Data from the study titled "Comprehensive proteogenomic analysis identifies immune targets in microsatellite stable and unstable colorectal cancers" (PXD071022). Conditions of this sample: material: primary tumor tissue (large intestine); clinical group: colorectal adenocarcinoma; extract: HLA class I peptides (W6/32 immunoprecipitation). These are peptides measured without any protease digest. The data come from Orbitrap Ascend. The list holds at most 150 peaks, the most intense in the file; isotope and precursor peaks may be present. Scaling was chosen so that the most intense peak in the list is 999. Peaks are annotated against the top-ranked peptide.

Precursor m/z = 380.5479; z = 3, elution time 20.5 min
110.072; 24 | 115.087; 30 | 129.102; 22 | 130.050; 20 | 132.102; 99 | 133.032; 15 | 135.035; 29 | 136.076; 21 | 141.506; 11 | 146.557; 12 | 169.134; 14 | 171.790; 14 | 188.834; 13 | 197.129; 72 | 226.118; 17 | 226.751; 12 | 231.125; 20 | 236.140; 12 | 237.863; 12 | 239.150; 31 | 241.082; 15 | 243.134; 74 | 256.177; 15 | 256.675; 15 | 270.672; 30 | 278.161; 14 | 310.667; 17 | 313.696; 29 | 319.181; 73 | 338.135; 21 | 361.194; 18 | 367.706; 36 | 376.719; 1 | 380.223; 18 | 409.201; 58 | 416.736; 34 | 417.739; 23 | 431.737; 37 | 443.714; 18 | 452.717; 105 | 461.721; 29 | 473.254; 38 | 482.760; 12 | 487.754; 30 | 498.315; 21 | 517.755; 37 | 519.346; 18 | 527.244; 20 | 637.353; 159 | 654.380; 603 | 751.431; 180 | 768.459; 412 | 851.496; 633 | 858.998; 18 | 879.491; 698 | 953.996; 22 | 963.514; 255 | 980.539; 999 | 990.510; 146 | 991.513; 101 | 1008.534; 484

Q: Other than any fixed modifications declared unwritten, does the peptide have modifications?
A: No, nothing to report.

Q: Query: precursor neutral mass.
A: Using (m/z − 1.00728) × 3, the mass is 1138.622 Da.

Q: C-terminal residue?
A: That is leucine or isoleucine (L/I).

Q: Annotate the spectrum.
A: 132.102: y1; 256.177: b2; 270.672: b4++; 654.380: b5; 751.431: b6; 879.491: b7; 1008.534: b8; 243.134: y2-H2O; 239.150: b2-NH3; 637.353: b5-NH3; 319.181: b5-NH3++; 367.706: b6-NH3++; 431.737: b7-NH3++; 851.496: a7; 980.539: a8; 226.118: internal-PQ

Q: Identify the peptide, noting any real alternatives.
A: VRQRNPQEL (99%)

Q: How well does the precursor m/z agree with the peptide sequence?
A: The error is +1.0 ppm, given a calculated m/z of 380.5475.

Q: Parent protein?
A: Ras and Rab interactor 2 (RIN2, Q8WYP3), residues 631 to 639.

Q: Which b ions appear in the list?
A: b2, b4, b5, b6, b7 and b8.